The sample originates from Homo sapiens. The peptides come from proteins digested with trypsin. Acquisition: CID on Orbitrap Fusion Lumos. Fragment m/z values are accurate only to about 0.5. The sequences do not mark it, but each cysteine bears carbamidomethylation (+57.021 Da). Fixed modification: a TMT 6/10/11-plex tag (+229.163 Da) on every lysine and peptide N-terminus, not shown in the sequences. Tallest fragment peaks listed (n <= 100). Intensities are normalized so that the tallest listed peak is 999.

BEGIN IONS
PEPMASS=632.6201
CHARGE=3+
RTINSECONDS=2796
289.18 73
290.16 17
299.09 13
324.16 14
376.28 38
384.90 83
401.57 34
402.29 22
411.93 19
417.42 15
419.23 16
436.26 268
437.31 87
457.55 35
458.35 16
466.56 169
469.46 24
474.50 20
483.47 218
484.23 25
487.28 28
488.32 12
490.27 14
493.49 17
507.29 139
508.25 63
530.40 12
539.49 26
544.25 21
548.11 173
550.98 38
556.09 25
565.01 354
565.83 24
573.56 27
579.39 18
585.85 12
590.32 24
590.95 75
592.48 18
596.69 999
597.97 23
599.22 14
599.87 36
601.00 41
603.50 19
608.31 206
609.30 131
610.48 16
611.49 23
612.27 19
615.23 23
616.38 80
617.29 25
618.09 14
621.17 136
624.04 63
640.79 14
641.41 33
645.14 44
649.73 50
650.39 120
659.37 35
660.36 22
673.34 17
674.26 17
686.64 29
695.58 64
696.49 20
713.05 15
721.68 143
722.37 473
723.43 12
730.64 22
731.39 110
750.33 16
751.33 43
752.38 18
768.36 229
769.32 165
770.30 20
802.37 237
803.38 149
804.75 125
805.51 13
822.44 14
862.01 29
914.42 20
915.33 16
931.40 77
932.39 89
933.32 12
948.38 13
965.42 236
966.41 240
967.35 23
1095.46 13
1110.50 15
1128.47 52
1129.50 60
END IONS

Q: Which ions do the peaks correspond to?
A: y_2 +NR (289.18) | y_3 +F (436.26) | y_4 +A (507.29) | y_5 +T (608.31) | y_6 +C (768.36) | y_6++ (384.90) | y_7 +Y (931.40) | y_7++ (466.56) | y_8++ +Y (548.11) | b_2 +EQ (487.28) | b_3 +E (616.38) | b_5 +GE (802.37) | b_6 +Y (965.42) | b_6++ (483.47) | b_7 +Y (1128.47) | b_7++ (565.01) | b_11++ (804.75) | y_5-H2O (590.32) | y_6-NH3 (751.33) | y_7-NH3 (914.42) | y_3 13C (437.31) | b_2 13C (488.32) | y_4 13C (508.25) | b_3 13C (617.29) | y_6-NH3 13C (752.38) | b_5 13C (803.38)

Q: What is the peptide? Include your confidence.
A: EQEGEYYCTAFNR, 0.99